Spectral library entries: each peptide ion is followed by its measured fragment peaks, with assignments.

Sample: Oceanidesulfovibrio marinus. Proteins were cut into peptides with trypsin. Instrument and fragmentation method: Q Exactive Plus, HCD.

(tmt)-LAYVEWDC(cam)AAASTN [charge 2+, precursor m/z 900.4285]
mz[100.059]=2
mz[100.063]=2
mz[110.071]=1
mz[133.043]=2 (imm. C(cam))
mz[133.061]=7 (y(1))
mz[159.091]=6 (imm. W)
mz[189.087]=2
mz[216.098]=3 (y(2)-H2O)
mz[217.082]=1 (y(2)-NH3)
mz[229.154]=3
mz[230.113]=2
mz[230.170]=6 (intact tag)
mz[234.108]=5 (y(2))
mz[242.113]=1
mz[248.180]=1
mz[269.112]=2
mz[285.119]=3
mz[302.113]=3
mz[303.111]=2
mz[303.129]=2 (y(3)-H2O)
mz[313.149]=2
mz[321.139]=2 (y(3))
mz[323.134]=1
mz[331.217]=4
mz[341.145]=13
mz[343.253]=1 (b(1))
mz[371.134]=3
mz[376.275]=3
mz[412.217]=2
mz[414.291]=2 (b(2))
mz[440.213]=9
mz[460.260]=14
mz[473.328]=13
mz[496.275]=3
mz[539.282]=3
mz[545.349]=4
mz[573.344]=41
mz[577.354]=3 (b(3))
mz[588.299]=3
mz[601.387]=1
mz[623.818]=2
mz[644.418]=7
mz[654.308]=1
mz[672.412]=100
mz[676.422]=6 (b(4))
mz[692.858]=1
mz[769.466]=1
mz[772.477]=1
mz[782.367]=2
mz[788.434]=2
mz[805.467]=17 (b(5))
mz[850.438]=2
mz[881.435]=1
mz[882.438]=2
mz[882.549]=2
mz[918.559]=3
mz[919.564]=3
mz[991.545]=2 (b(6))
mz[1018.629]=1
mz[1106.570]=3 (b(7))
mz[1261.722]=1
mz[1266.605]=1 (b(8))
mz[1337.635]=1 (b(9))
mz[1408.680]=2 (b(10))
Assignment confidence: high, 99%